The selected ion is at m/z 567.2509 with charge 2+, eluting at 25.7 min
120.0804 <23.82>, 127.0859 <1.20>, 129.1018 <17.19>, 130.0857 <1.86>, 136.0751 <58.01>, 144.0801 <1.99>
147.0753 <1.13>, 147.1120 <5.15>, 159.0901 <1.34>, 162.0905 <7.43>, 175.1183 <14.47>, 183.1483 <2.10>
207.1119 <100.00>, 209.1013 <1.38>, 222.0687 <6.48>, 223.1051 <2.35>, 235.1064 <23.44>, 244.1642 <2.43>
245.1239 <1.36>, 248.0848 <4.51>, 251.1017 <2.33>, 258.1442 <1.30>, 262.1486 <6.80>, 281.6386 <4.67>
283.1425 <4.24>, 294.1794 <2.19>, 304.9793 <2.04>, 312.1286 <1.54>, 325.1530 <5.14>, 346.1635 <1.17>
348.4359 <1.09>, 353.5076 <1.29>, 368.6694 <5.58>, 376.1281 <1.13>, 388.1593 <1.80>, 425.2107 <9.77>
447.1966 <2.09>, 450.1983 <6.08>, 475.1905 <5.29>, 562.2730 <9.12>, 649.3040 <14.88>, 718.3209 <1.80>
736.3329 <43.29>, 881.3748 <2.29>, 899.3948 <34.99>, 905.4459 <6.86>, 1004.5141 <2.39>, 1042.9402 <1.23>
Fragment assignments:
175.1183 → y1
262.1486 → y2
425.2107 → y3
562.2730 → y4
281.6386 → y4^2+
649.3040 → y5
325.1530 → y5^2+
736.3329 → y6
368.6694 → y6^2+
899.3948 → y7
450.1983 → y7^2+
235.1064 → b2
245.1239 → y2-NH3
718.3209 → y6-H2O
881.3748 → y7-H2O
207.1119 → a2
223.1051 → YS-CO internal
251.1017 → YS internal
312.1286 → SSH internal
388.1593 → SHY internal
475.1905 → YSSH internal
120.0804 → F immonium
136.0751 → Y immonium
Suggested sequence: SFYSSHYSR, probability 0.99
Mods: none; Bond coverage: 7 of 8; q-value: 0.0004; From protein: Periphilin-1 (Pphln1, Q8K2H1); Organism: Mus musculus; Measured neutral mass: 1132.487 Da

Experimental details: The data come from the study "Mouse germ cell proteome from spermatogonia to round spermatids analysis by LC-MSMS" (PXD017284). Source species: Mus musculus. Experimental condition: material: male germ cells; fraction: fraction 3. Peptides were generated by digestion with trypsin. Run on Q Exactive HF, fragmented with HCD.